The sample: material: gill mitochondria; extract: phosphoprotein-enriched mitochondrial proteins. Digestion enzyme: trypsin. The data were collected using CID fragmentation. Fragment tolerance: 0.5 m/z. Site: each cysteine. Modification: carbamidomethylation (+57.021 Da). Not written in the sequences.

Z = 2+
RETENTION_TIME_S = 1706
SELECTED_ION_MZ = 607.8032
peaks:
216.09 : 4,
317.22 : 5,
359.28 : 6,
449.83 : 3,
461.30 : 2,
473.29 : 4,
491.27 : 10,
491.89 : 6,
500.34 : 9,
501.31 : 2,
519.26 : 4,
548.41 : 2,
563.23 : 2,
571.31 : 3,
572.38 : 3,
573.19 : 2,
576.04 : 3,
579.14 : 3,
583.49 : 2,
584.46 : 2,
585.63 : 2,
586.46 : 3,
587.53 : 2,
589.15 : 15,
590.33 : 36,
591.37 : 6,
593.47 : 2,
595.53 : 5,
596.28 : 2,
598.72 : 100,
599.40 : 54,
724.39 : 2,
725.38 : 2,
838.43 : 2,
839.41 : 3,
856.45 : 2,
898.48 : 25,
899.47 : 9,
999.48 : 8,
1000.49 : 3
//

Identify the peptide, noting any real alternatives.
TNTPTNLNPDK [high, 99%]

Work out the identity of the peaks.
216.09 b2+ | 317.22 b3+ | 359.28 y3+ | 449.83 y8++ | 473.29 y4+ | 491.27 y9-H2O++ | 500.34 y9++ | 586.46 y5+ | 598.72 parent-H2O++ | 724.39 b7-H2O+ | 725.38 b7-NH3+ | 838.43 b8-H2O+ | 839.41 b8-NH3+ | 856.45 b8+ | 898.48 y8+ | 899.47 y8+ isotope | 999.48 y9+ | 1000.49 y9+ isotope

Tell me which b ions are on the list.
b2, b3 and b8.

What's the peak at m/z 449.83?
The peak at m/z 449.83 comes from y8++, that is, the last 8 residues (PTNLNPDK), charge 2+.

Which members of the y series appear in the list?
y3, y4, y5, y8 and y9.

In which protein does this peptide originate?
Nicastrin (A0A8W8LG29), residues 238 to 248 (shared; other genes: 4).